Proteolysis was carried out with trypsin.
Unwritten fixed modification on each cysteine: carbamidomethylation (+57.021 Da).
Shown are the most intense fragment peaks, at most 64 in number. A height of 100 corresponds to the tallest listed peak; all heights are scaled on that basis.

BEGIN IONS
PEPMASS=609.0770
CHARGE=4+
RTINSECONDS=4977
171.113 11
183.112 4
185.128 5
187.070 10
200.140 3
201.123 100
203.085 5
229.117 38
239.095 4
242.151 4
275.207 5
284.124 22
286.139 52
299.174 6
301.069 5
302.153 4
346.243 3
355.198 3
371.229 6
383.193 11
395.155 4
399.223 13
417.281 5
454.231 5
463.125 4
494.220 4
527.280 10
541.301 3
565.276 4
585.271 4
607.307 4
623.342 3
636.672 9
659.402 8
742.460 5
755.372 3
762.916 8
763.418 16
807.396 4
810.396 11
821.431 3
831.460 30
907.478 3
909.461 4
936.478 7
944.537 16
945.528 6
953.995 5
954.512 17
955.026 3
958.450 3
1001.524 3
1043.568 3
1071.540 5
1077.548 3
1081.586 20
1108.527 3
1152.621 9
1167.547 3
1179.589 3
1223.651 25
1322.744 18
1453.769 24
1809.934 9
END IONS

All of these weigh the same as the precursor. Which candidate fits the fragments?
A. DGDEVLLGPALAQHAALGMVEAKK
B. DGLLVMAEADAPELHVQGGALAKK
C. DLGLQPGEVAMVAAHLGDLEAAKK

C = DLGLQPGEVAMVAAHLGDLEAAKK.

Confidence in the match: 99%
Annotated peaks: 275.207 (y2) | 346.243 (y3) | 417.281 (y4) | 659.402 (y6) | 831.460 (y8) | 944.537 (y9) | 1081.586 (y10) | 541.301 (y10^2) | 1152.621 (y11) | 1223.651 (y12) | 1322.744 (y13) | 1453.769 (y14) | 762.916 (y15^2) | 1809.934 (y18) | 953.995 (y19^2) | 229.117 (b2) | 286.139 (b3) | 399.223 (b4) | 527.280 (b5) | 810.396 (b8) | 909.461 (b9) | 607.307 (b6-NH3) | 821.431 (b17-H2O^2) | 1071.540 (b22-NH3^2) | 201.123 (a2) | 371.229 (a4) | 171.113 (internal LG) | 187.070 (internal GE) | 200.140 (internal AK) | 203.085 (internal AM) | 242.151 (internal LQ) | 284.124 (internal PGE) | 302.153 (internal VAM) | 383.193 (internal PGEV) | 454.231 (internal PGEVA) | 585.271 (internal PGEVAM)